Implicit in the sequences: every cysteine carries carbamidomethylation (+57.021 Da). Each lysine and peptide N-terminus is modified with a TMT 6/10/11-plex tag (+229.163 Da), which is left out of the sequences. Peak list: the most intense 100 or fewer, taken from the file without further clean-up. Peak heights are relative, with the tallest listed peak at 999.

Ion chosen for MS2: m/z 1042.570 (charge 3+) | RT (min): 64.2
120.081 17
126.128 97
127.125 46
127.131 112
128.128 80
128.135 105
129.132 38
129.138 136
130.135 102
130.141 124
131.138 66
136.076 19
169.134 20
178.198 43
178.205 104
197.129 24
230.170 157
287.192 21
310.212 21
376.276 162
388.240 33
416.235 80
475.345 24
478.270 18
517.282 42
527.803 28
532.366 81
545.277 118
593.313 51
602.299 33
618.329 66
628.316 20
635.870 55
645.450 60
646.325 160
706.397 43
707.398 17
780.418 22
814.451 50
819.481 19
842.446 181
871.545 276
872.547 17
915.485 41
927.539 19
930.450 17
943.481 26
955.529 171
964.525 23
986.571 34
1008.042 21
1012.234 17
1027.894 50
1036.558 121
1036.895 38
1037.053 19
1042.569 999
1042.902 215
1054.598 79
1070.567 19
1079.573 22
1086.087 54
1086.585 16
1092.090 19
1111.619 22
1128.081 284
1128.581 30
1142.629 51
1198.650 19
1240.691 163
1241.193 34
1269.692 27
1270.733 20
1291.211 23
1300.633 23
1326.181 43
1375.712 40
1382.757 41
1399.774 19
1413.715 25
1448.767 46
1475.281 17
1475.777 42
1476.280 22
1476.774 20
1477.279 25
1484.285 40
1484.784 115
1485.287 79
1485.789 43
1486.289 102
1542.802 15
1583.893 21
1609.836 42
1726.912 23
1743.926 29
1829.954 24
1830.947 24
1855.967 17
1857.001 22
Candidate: GEETPVIVGSALCALEQRDPELGVK
Conf.: firm
Calculated monoisotopic mass: 3124.6844 Da
Order not fixed by the main ion series: P5-V6, A14-L15, Q17-R18, P20-E21
Peaks accounted for:
| m/z | ion |
|---|---|
| 376.276 | y1 |
| 475.345 | y2 |
| 532.366 | y3 |
| 645.450 | y4 |
| 871.545 | y6 |
| 986.571 | y7 |
| 1270.733 | y9 |
| 635.870 | y9++ |
| 1399.774 | y10 |
| 1583.893 | y12 |
| 1743.926 | y13 |
| 1857.001 | y14 |
| 964.525 | y15++ |
| 1008.042 | y16++ |
| 1036.558 | y17++ |
| 1086.087 | y18++ |
| 1142.629 | y19++ |
| 1240.691 | y21++ |
| 1291.211 | y22++ |
| 287.192 | b1 |
| 416.235 | b2 |
| 545.277 | b3 |
| 646.325 | b4 |
| 842.446 | b6 |
| 955.529 | b7 |
| 1054.598 | b8 |
| 1111.619 | b9 |
| 1198.650 | b10 |
| 1269.692 | b11 |
| 1542.802 | b13 |
| 1726.912 | b15 |
| 1855.967 | b16 |
| 1070.567 | b18++ |
| 1128.081 | b19++ |
| 1326.181 | b23++ |
| 1375.712 | b24++ |
| 628.316 | b4-H2O |
| 388.240 | a2 |
| 517.282 | a3 |
| 618.329 | a4 |
| 814.451 | a6 |
| 927.539 | a7 |
| 1042.569 | prec+++ |
| 169.134 | internal-PV-CO |
| 197.129 | internal-PV |
| 310.212 | internal-PVI |
| 230.170 | tag ion |
| 126.128 | reporter ion |
| 127.125 | reporter ion |
| 127.131 | reporter ion |
| 128.128 | reporter ion |
| 128.135 | reporter ion |
| 129.132 | reporter ion |
| 129.138 | reporter ion |
| 130.135 | reporter ion |
| 130.141 | reporter ion |
| 131.138 | reporter ion |
| 872.547 | y6 isotope |
| 1037.053 | y17++ isotope |
| 1042.902 | prec+++ isotope |
| 1086.585 | y18++ isotope |
| 1128.581 | b19++ isotope |
| 1241.193 | y21++ isotope |

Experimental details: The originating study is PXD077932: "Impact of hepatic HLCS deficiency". The sample under study is from Mus musculus. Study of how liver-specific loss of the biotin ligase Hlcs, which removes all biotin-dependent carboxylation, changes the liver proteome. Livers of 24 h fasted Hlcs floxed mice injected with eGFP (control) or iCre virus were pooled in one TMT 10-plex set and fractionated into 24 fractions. Experimental condition: run type: fraction series; material: liver; genotype: Hlcs floxed; time: 24 h fasted; tmt mix: eGFP-injected control and iCre-injected Hlcs liver knockout; fraction: 2. The proteins were cleaved with trypsin. Acquisition: HCD on Orbitrap Fusion Lumos.